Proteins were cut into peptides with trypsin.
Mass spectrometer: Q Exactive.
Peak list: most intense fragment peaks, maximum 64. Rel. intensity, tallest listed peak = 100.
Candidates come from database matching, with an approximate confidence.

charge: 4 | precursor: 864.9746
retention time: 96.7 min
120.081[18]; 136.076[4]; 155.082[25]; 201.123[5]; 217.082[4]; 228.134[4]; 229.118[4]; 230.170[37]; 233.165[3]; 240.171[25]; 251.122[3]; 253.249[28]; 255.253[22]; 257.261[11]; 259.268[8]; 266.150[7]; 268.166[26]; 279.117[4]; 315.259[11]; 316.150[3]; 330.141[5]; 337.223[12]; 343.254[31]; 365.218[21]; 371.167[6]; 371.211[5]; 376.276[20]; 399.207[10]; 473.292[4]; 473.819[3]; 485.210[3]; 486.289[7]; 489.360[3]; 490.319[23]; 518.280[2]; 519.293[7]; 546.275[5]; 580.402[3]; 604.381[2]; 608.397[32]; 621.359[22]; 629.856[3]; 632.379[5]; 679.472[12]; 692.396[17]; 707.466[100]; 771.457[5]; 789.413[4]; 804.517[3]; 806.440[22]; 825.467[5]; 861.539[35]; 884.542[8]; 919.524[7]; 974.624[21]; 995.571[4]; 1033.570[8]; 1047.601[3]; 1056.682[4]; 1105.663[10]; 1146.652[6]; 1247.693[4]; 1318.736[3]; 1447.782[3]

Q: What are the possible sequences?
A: [+229.1629]-IPPAVPGIMFLSGGQSEVEATLNLNAMNK[+229.1629]
Conf.: high

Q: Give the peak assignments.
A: 707.466 b5, 230.170 tag ion, 861.539 b7, 608.397 b4, 343.254 b1, 268.166 PAV internal, 155.082 PG internal, 490.319 y2, 806.440 y5, 621.359 y3, 365.218 PPAV internal, 974.624 b8, 376.276 y1, 120.081 F immonium, 692.396 y4, 679.472 a5, 315.259 a1, 1105.663 b9, 399.207 PGIM internal, 1033.570 y7, 919.524 y6, 266.150 PPA internal, 519.293 PPAVPG internal, 1146.652 y8, 546.275 PGIMF internal, 330.141 SGGQ internal, 201.123 LS internal, 228.134 LN internal, 217.082 SE internal, 1247.693 y9, 789.413 y5-NH3, 229.118 EV internal, 279.117 MF internal, 473.292 y2-NH3, 1447.782 y11, 316.150 SEV internal, 580.402 a4, 251.122 MF-CO internal, 804.517 b6, 1318.736 y10

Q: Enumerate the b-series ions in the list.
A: b1, b4, b5, b6, b7, b8 and b9.